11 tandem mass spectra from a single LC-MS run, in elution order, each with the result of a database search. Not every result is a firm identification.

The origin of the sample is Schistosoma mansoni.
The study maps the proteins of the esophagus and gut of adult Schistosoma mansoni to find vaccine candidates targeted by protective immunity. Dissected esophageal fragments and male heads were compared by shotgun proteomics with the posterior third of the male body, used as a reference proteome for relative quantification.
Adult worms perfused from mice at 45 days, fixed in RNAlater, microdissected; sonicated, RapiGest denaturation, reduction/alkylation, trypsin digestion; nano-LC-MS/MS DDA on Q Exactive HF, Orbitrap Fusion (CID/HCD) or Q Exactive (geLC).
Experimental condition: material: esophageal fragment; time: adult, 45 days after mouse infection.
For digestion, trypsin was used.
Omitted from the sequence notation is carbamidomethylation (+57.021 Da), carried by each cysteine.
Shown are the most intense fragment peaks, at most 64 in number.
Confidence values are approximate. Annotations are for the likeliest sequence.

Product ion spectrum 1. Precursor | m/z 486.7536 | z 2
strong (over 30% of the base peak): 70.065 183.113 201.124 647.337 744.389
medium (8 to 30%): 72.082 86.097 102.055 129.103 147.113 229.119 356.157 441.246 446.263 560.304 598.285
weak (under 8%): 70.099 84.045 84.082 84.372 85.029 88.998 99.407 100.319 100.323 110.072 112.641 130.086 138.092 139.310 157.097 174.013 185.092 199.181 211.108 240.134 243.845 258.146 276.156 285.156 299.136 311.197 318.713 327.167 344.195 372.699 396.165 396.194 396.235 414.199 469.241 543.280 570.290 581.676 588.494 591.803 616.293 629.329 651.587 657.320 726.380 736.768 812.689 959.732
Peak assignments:
mz,ion
147.11,y1+ +K
276.16,y2+ +E
446.26,y4+ +GL
560.30,y5+ +N
647.34,y6+ +S
744.39,y7+ +P
372.70,y7++
229.12,b2+ +EV
129.10,y1-H2O+
130.09,y1-NH3+
258.15,y2-H2O+
543.28,y5-NH3+
629.33,y6-H2O+
726.38,y7-H2O+
211.11,b2-H2O+
102.06,a1+
201.12,a2+
157.10,int PS-CO
185.09,int PS
285.16,int NGL
299.14,int PSN
356.16,int PSNG
414.20,int NGLE
469.24,int PSNGL
598.29,int PSNGLE
70.07,imm P
72.08,imm V
84.05,imm E-H2O
84.08,imm K-NH3
86.10,imm L/I
Best candidate: EVPSNGLEK 99%
Bonds covered: 6 of 8; Stretches of unproven order: E1-V2, G6-L7

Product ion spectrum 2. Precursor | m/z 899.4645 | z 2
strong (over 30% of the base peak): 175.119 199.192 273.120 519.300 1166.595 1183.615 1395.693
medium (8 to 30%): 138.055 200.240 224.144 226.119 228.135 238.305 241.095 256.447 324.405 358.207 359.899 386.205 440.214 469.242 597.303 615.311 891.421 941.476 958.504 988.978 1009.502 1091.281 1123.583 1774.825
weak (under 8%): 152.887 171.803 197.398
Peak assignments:
mz,ion
175.12,y1+ +R
519.30,y4+ +TSR
958.50,y8+
1183.62,y10+ +PQ
273.12,b3+ +SAN
386.21,b4+ +I
615.31,b6+ +TQ
941.48,y8-NH3+
1166.60,y10-NH3+
1395.69,y12-NH3+
469.24,b5-H2O+
597.30,b6-H2O+
358.21,a4+
226.12,int QP
228.14,int NI
440.21,int PQVD
Best candidate: SANITQPQPQVDTSRR 90%
Bonds covered: 6 of 15; Stretches of unproven order: S1-N3, T5-Q6, P7-Q8, P9-D12, T13-R15

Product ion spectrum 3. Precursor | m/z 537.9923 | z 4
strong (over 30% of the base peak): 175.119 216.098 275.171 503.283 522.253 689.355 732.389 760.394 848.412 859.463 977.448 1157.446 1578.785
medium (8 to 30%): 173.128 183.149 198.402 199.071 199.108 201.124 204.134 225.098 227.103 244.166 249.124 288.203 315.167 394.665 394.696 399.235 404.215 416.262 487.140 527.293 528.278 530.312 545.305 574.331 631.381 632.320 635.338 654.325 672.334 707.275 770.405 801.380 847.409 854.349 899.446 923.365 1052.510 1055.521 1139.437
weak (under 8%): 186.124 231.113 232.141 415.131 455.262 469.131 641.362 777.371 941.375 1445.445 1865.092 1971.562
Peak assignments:
mz,ion
522.25,y5+
635.34,y6+ +L
732.39,y7+ +P
225.10,b2+ +SH
707.28,b6+
854.35,b7+ +F
941.38,b8+ +S
1157.45,b10+ +SE
923.37,b8-H2O+
1139.44,b10-H2O+
Best candidate: SHTEHDFSSEYPPLSSNSK 90%
Bonds covered: 8 of 18; Stretches of unproven order: S1-H2, T3-D6, S9-E10, Y11-P12, S15-K19
Further peaks fit a co-eluting peptide: TNVADALQSR, 2+, precursor 537.78. Ions: y1+ 175.12, b2+ 216.10, b3+ 315.17, y5+ 574.33, y6+ 689.36, y7+ 760.39, y8+ 859.46

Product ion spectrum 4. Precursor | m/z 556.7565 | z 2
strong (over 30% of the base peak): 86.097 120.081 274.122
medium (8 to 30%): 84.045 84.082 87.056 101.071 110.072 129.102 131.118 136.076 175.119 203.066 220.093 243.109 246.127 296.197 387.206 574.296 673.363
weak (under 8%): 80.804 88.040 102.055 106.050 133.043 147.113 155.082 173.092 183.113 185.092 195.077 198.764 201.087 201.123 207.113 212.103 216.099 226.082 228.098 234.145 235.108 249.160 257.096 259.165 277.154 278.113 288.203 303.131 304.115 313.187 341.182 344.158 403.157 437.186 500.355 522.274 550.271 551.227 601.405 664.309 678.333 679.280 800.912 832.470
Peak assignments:
mz,ion
106.05,y1+ +S
220.09,y2+ +N
274.12,b2+ +IC
387.21,b3+ +L
550.27,b4+ +Y
664.31,b5+ +N
88.04,y1-H2O+
203.07,y2-NH3+
303.13,y3-H2O+
304.12,y3-NH3+
246.13,a2+
522.27,a4+
216.10,int TN
243.11,int NQ
249.16,int LY-CO
277.15,int LY
278.11,int YN
344.16,int NQT
437.19,int CLY
551.23,int CLYN
84.05,imm Q-NH3
86.10,imm L/I
87.06,imm N
101.07,imm Q
133.04,imm C(cam)
136.08,imm Y
Best candidate: ICLYNQTNS 99%
Bonds covered: 6 of 8; Stretches of unproven order: I1-C2, Q6-T7

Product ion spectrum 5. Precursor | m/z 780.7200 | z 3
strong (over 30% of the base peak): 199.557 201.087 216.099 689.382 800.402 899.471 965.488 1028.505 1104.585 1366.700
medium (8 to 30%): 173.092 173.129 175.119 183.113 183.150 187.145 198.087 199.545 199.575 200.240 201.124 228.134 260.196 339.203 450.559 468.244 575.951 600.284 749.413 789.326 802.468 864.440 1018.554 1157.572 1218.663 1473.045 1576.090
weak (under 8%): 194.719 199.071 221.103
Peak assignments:
mz,ion
175.12,y1+ +R
600.28,y5+
800.40,y7+ +VT
899.47,y8+ +V
1028.51,y9+ +E
1366.70,y12+ +PLQ
201.09,b2+ +EA
173.09,a2+
339.20,int PLQ
468.24,int PLQE
Best candidate: EAINTSQETPLQEVVTNHSSR 90%
Bonds covered: 7 of 20; Stretches of unproven order: E1-A2, I3-T9, P10-Q12, V15-T16, N17-S20

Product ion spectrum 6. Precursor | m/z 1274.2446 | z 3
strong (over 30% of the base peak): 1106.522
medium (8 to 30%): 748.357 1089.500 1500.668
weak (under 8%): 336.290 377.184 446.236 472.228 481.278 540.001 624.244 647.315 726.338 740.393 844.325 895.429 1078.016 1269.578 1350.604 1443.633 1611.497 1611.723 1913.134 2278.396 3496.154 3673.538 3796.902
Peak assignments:
mz,ion
446.24,y4+
647.32,y6+ +SN
748.36,y7+ +T
895.43,y8+ +F
1106.52,y11+ +PGG
1269.58,y12+ +Y
1443.63,y14+ +SS
1500.67,y15+ +G
1350.60,b12+
726.34,b13++ +T
1089.50,y11-NH3+
Best candidate: FDTKPETNTTSQTSAYNSYALGSSYPGGFTSNGNQK 90%
Bonds covered: 10 of 35; Stretches of unproven order: F1-Q12, S14-L21, P26-G28, S31-N32, G33-K36

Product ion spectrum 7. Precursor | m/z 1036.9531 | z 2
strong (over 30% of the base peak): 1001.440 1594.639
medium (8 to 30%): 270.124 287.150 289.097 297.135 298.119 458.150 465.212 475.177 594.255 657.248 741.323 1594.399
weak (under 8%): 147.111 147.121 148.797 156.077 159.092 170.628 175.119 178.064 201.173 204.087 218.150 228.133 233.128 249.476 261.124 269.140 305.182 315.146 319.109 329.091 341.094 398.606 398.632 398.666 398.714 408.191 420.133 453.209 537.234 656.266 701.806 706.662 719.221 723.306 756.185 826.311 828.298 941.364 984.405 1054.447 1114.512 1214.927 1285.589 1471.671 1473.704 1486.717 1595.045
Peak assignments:
mz,ion
147.11,y1+ +K
218.15,y2+ +A
305.18,y3+ +S
465.21,y4+ +C
594.26,y5+ +E
741.32,y6+ +F
1001.44,y8+ +PY
1114.51,y9+ +L
1285.59,y11+ +GN
315.15,b2+ +QW
475.18,b3+ +C
723.31,y6-H2O+
984.41,y8-NH3+
297.14,b2-H2O+
298.12,b2-NH3+
458.15,b3-NH3+
656.27,b5-H2O+
657.25,b5-NH3+
941.36,b8-H2O+
1054.45,b9-H2O+
287.15,a2+
228.13,int NL
233.13,int PY-CO
261.12,int PY
289.10,int CQ
319.11,int CSA
408.19,int PYF
537.23,int PYFE
159.09,imm W
Best candidate: QWCQANGNLPYFECSAK 99%
Bonds covered: 11 of 16; Stretches of unproven order: Q1-W2, Q4-N6, G7-N8, P10-Y11

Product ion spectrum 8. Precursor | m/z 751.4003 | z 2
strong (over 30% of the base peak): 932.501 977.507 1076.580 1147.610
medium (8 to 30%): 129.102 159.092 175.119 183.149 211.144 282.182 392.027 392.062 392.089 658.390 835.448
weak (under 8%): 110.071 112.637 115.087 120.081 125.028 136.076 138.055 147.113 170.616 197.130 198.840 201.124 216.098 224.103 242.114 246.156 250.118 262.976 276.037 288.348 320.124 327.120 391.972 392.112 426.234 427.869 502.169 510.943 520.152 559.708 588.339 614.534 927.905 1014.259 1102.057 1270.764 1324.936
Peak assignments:
mz,ion
175.12,y1+ +R
246.16,y2+ +A
658.39,y6+
977.51,y9+ +GFD
1076.58,y10+ +V
1147.61,y11+ +A
242.11,b3+ +GSP
426.23,b5+ +LA
224.10,b3-H2O+
183.15,int PL-CO
211.14,int PL
282.18,int PLA
320.12,int GFD
120.08,imm F
Best candidate: GSPLAVGFDILGEAR 90%
Bonds covered: 7 of 14; Stretches of unproven order: G1-P3, G7-D9, I10-E13

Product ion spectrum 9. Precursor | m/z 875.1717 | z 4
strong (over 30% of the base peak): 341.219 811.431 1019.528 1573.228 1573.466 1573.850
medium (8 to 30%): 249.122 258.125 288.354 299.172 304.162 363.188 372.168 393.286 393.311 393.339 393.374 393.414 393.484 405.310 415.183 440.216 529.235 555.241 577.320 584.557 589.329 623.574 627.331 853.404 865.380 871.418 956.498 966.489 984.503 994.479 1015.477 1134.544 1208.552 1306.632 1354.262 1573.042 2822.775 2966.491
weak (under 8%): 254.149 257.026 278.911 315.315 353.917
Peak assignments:
mz,ion
363.19,y3+ +SEK
577.32,y5+ +TI
811.43,y7+ +PH
1019.53,y9+ +HA
1134.54,y10+ +D
1306.63,y12+ +AT
1015.48,y18++
871.42,b9+
984.50,b10+ +L
254.15,b3-H2O+
440.22,b5-H2O+
555.24,b6-H2O+
853.40,b9-H2O+
966.49,b10-H2O+
299.17,int INA
372.17,int WAN
415.18,int ADDI
Best candidate: LGTADDINALWANISTIDCFATDHAPHTISEK 90%
Bonds covered: 9 of 31; Stretches of unproven order: L1-A9, W11-I14, S15-F20, A21-T22, H24-A25, P26-H27, T28-I29, S30-K32

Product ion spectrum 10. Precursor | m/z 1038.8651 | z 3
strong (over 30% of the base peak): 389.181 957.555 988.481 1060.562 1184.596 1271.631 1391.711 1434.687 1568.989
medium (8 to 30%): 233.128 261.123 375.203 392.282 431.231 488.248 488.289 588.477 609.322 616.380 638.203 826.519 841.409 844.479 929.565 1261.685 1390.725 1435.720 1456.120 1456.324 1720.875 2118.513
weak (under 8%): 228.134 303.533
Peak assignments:
mz,ion
609.32,y5+
841.41,y7+ +MT
988.48,y8+ +F
1184.60,y10+ +PV
1271.63,y11+ +S
1434.69,y12+ +Y
844.48,b7+
957.56,b8+ +L
929.57,a8+
228.13,int IN
233.13,int PY-CO
261.12,int PY
375.20,int INF
389.18,int PYQ
431.23,int SPVF
488.29,int INFL
Best candidate: MPLKINFLPYQTAYYSPVFMTTDFVK 90%
Bonds covered: 8 of 25; Stretches of unproven order: M1-F7, P9-Y14, P17-V18, M20-T21, T22-K26

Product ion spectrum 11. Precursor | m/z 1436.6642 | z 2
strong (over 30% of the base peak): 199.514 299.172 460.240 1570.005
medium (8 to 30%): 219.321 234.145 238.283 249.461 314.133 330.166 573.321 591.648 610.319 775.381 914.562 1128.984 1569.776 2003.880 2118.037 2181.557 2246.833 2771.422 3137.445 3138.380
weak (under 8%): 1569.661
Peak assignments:
mz,ion
234.15,y2+ +SK
460.24,y4+ +PE
573.32,y5+ +L
775.38,y7+ +SD
299.17,b3+ +NAL
610.32,b6-H2O+
314.13,int PES
330.17,int LTD
Best candidate: NALTDLIQGYSGDMENDIFSDLPESK 60%; alternatively none of these 40%